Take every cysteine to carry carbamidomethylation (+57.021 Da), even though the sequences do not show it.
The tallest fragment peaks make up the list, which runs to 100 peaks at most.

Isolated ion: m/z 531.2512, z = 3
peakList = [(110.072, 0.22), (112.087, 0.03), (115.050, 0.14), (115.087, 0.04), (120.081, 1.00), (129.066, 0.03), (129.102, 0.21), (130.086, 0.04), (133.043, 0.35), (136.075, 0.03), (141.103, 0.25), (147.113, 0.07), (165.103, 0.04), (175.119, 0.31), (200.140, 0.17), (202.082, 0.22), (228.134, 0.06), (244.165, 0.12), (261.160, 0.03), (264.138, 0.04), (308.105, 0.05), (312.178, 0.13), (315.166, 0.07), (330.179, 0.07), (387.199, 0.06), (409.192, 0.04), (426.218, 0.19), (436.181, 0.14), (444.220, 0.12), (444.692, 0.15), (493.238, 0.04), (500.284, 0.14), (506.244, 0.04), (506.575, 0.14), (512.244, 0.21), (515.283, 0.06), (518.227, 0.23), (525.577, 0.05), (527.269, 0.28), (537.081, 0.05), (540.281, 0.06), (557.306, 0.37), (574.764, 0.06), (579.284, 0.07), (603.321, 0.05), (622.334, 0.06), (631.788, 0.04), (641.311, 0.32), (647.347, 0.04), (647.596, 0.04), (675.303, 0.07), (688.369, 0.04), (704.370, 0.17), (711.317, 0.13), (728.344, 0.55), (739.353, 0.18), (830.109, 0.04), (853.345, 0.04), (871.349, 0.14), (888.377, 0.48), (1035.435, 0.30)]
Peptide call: K(+114.04)SNIFCSNTNHR, 0.99
Mods: a diglycine remnant of ubiquitin on K1 | Cleavages seen: 11 of 11 | From protein: Protein PML (Pml, Q60953) | Order taken from the database: none
Explained peaks: {"Imm-H": 110.072, "Imm-R-NH3": 112.087, "Imm-F": 120.081, "Imm-C(cam)": 133.043, "y1": 175.119, "int. NI-CO": 200.140, "int. SN": 202.082, "int. NI": 228.134, "int. IF": 261.160, "y4++": 264.138, "int. FC": 308.105, "y2": 312.178, "int. SNI": 315.166, "b2": 330.179, "y3-NH3": 409.192, "y3": 426.218, "y7-NH3++": 436.181, "b3": 444.220, "y7++": 444.692, "y8++": 518.227, "p-NH3+++": 525.577, "y4": 527.269, "b4-NH3": 540.281, "b4": 557.306, "y9++": 574.764, "y10++": 631.788, "y5": 641.311, "y11++": 675.303, "b5": 704.370, "y6-NH3": 711.317, "y6": 728.344, "y7-NH3": 871.349, "y7": 888.377, "y8": 1035.435}

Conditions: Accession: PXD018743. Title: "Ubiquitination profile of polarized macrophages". Organism(s): Mus musculus. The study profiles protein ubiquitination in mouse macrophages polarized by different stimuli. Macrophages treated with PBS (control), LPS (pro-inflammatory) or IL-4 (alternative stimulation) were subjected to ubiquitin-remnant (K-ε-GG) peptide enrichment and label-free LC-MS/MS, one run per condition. Recorded for this sample: material: macrophages; treatment: lipopolysaccharide; extract: K-ε-GG ubiquitin remnant peptide enrichment. Protease used: trypsin. How were the spectra acquired? On Q Exactive, using HCD.